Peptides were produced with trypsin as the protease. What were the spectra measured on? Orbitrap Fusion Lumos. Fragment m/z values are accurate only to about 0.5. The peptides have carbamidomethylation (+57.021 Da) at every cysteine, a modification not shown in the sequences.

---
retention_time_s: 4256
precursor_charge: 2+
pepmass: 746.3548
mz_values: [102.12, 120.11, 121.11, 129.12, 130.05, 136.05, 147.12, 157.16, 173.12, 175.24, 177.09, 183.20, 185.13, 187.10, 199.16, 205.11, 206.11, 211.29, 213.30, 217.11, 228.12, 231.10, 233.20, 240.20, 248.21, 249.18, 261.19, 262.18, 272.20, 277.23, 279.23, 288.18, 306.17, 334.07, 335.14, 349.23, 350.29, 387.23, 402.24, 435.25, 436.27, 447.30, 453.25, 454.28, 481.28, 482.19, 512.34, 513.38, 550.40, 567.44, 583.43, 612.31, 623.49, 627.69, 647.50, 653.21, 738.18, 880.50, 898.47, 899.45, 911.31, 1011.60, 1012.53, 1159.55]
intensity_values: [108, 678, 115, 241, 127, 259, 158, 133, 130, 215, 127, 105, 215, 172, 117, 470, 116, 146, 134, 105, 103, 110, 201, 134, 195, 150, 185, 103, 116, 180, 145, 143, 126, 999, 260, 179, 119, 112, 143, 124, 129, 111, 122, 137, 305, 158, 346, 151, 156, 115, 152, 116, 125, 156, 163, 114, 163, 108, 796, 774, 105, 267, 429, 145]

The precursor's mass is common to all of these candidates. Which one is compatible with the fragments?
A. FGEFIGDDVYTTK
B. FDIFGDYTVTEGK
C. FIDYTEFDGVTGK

Candidate A, FGEFIGDDVYTTK. Matched b and y ions stand at 9 for A, 2 for B and 3 for C.

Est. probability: 0.99
Labelled peaks:
ion	m/z
y1	147.12
y2	248.21
y3	349.23
y4	512.34
y8	898.47
y9	1011.60
b2	205.11
b3	334.07
b4	481.28
y1-H2O	129.12
b2-H2O	187.10
a2	177.09
a3	306.17
a4	453.25
immonium Y	136.05
y4 isotope	513.38